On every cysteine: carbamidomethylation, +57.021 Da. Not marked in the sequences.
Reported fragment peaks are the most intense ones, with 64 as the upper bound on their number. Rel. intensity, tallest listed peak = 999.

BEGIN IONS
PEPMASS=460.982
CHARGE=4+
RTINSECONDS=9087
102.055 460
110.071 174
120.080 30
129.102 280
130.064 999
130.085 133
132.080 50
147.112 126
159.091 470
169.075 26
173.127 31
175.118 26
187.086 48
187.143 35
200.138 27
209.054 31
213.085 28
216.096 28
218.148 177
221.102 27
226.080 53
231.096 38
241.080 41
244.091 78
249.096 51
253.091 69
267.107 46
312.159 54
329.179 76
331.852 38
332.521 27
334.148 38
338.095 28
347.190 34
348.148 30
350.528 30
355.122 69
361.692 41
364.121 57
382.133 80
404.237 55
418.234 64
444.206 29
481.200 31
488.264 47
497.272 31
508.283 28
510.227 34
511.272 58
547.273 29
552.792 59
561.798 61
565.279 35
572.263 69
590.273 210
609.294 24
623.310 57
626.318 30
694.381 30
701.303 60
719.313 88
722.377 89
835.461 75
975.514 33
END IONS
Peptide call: LKEHDVIWTEENEAK
Match probability: 0.99
Not ruled out: none found
Modified residues: none
Elemental formula: C81H125N21O28
Calculated mass: 1839.9003 Da
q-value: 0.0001
Fragment annotation:
| m/z | ion |
|---|---|
| 147.112 | y1 |
| 218.148 | y2 |
| 347.190 | y3 |
| 590.273 | y5 |
| 719.313 | y6 |
| 508.283 | b4 |
| 623.310 | b5 |
| 312.159 | b5(2+) |
| 722.377 | b6 |
| 361.692 | b6(2+) |
| 835.461 | b7 |
| 418.234 | b7(2+) |
| 511.272 | b8(2+) |
| 561.798 | b9(2+) |
| 626.318 | b10(2+) |
| 129.102 | y1-H2O |
| 130.085 | y1-NH3 |
| 200.138 | y2-H2O |
| 329.179 | y3-H2O |
| 444.206 | y4-NH3 |
| 572.263 | y5-H2O |
| 701.303 | y6-H2O |
| 552.792 | b9-H2O(2+) |
| 694.381 | a6 |
| 213.085 | TE-H2O internal |
| 216.096 | EN-CO internal |
| 226.080 | EN-H2O internal |
| 231.096 | TE internal |
| 244.091 | EN internal |
| 249.096 | EH-H2O internal |
| 253.091 | HD internal |
| 267.107 | EH internal |
| 364.121 | EHD-H2O internal |
| 382.133 | EHD internal |
| 481.200 | EHDV internal |
| 510.227 | KEHD internal |
| 102.055 | Imm-E |
| 110.071 | Imm-H |
| 159.091 | Imm-W |

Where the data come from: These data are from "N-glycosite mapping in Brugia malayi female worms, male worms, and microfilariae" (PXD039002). Sampled organism(s): Brugia malayi. Recorded for this sample: material: whole worms; time: adult male; treatment: PNGase F deglycosylation in 18O water; extract: total tryptic peptides (no enrichment). Proteins were proteolysed with trypsin. Run on Q Exactive.